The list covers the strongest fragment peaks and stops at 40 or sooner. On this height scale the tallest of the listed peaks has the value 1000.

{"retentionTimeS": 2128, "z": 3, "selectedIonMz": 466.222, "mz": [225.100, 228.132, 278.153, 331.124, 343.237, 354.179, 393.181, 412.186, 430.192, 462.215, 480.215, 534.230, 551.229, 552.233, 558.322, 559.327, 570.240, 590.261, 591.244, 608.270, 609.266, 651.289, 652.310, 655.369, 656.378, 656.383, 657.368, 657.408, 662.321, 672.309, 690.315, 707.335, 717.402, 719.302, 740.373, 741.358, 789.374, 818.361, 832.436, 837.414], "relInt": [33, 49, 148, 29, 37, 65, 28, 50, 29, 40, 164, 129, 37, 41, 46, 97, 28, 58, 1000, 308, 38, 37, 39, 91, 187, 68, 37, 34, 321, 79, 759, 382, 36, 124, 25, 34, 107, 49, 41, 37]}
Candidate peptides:
1) RFDDGVVQSDMK, 99%
Modified residues: none; Molecular formula: C58H93N17O21S; Calculated mass: 1395.6453 Da; Bonds covered: 7 of 11; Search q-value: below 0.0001; Neutral mass: 1395.644 Da
What each peak is: 228.132 = VQ internal, 278.153 = y2, 331.124 = QSD internal, 354.179 = y6^2+, 393.181 = y3, 430.192 = VQSD internal, 480.215 = y4, 534.230 = b4, 590.261 = y5-H2O, 591.244 = b5, 608.270 = y5, 662.321 = a6, 672.309 = b6-H2O, 690.315 = b6, 707.335 = y6, 789.374 = b7

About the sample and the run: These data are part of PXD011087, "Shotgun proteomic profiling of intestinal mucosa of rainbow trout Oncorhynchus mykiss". The origin of the sample is Oncorhynchus mykiss. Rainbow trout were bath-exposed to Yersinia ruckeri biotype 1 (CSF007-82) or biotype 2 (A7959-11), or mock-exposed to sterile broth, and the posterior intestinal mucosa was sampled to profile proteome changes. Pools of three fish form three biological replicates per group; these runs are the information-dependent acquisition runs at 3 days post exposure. Sample conditions: material: posterior intestinal mucosa; treatment: Yersinia ruckeri biotype 2 (A7959-11) bath exposure; time: 3 days post exposure; extract: FASP tryptic digest. The proteins had been digested by trypsin. Mass spectrometer used: TripleTOF 5600.